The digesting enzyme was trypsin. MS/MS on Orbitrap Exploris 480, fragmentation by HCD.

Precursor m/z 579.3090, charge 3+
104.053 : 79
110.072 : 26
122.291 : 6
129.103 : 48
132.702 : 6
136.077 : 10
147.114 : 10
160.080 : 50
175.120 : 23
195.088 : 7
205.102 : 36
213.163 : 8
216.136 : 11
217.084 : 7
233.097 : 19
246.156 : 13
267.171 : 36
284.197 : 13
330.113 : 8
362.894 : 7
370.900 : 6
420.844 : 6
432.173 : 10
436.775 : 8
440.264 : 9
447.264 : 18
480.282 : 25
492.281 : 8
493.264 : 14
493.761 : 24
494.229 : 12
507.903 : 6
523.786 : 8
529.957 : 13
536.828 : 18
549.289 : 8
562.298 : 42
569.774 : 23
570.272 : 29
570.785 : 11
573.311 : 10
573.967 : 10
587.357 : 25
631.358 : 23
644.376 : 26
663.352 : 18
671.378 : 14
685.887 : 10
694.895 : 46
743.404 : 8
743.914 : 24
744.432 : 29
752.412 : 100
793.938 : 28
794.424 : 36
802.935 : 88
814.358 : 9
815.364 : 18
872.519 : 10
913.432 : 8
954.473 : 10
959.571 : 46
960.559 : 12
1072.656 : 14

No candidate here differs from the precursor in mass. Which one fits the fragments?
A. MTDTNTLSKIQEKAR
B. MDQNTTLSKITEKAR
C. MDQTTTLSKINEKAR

Answer: A
Matching b and y ions: 16 for A, 3 for B and 3 for C.

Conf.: 0.99
Ions assigned: y13++ = 752.412, y14++ = 802.935, imm(M) = 104.053, y8 = 959.571, y12++ = 694.895, a2 = 205.102, y14-NH3++ = 794.424, y6 = 744.432, y14-H2O++ = 793.938, y11++ = 644.376, y10++ = 587.357, y8++ = 480.282, y1 = 175.120, y5 = 631.358, b2 = 233.097, y9++ = 536.828, y9 = 1072.656, y2 = 246.156, internal SK = 216.136, y7 = 872.519, y12-H2O++ = 685.887, precursor-H2O+++ = 573.311, internal TDTN = 432.173, y13-H2O++ = 743.404, b3-H2O = 330.113, y7++ = 436.775, internal TD = 217.084